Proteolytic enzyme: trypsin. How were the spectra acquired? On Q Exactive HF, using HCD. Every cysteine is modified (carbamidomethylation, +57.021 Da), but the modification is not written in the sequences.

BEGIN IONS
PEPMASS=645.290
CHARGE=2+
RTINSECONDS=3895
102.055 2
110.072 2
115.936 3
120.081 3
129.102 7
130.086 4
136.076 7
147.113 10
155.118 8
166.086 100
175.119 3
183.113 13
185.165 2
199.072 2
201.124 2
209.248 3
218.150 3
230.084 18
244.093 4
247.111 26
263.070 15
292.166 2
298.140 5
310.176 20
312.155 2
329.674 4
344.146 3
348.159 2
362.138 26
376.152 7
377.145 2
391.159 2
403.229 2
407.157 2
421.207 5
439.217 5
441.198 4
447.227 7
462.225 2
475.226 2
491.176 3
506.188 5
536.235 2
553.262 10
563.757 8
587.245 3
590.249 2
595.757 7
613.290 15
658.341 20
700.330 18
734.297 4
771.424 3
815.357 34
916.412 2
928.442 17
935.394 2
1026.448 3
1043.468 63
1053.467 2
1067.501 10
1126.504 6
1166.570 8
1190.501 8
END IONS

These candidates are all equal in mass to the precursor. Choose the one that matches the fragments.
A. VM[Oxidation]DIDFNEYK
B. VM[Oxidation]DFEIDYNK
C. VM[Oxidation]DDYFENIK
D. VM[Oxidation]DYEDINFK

A - VM[Oxidation]DIDFNEYK. Matched b and y ions per candidate: 14 for A, 7 for B, 7 for C and 7 for D.

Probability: 0.99
Interpreted peaks: 102.055 E immonium | 120.081 F immonium | 129.102 y(1)-H2O | 130.086 y(1)-NH3 | 136.076 Y immonium | 147.113 y(1) | 183.113 b(2)-CH4SO | 244.093 internal-NE | 247.111 b(2) | 263.070 internal-M[Oxidation]D | 292.166 y(2)-H2O | 298.140 b(3)-CH4SO | 310.176 y(2) | 344.146 internal-DID | 362.138 b(3) | 376.152 internal-M[Oxidation]DI | 377.145 internal-DFN | 391.159 internal-FNE | 407.157 internal-NEY | 421.207 y(3)-H2O | 439.217 y(3) | 447.227 a(4) | 475.226 b(4) | 506.188 internal-DFNE | 536.235 y(4)-NH3 | 553.262 y(4) | 563.757 y(9)-CH4SO^2 | 587.245 y(9)-NH3^2 | 590.249 b(5) | 595.757 y(9)^2 | 613.290 p-CH4SO^2 | 700.330 y(5) | 815.357 y(6) | 928.442 y(7) | 1026.448 y(8)-NH3 | 1043.468 y(8) | 1126.504 y(9)-CH4SO | 1190.501 y(9)